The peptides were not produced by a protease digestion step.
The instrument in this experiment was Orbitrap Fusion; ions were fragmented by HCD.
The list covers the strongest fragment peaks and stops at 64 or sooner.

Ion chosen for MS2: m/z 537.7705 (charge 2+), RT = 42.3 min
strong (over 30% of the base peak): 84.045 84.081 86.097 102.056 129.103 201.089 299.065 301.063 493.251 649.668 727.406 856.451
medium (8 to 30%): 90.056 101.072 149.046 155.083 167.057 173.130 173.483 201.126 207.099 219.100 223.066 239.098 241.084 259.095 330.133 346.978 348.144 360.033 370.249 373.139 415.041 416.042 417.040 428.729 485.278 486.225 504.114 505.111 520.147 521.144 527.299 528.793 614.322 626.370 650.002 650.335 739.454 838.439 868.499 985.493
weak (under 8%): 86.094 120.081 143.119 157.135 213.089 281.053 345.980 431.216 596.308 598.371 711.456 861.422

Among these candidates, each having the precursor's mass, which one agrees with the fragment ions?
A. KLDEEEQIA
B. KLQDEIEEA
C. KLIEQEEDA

KLQDEIEEA, candidate B. Matched fragment ions of the b and y series: 3 for A, 11 for B and 3 for C.

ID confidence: very strong, 99%
Peak labels:
84.045: imm(E-H2O)
84.081: imm(K-NH3)
86.097: imm(L/I)
90.056: y1
101.072: imm(Q)
102.056: imm(E)
201.089: y2-H2O
219.100: y2
330.133: y3-H2O
348.144: y3
370.249: b3
373.139: int QDE
428.729: b7++
485.278: b4
486.225: int LQDE
493.251: b8++
596.308: b5-H2O
614.322: b5
727.406: b6
838.439: b7-H2O
856.451: b7
985.493: b8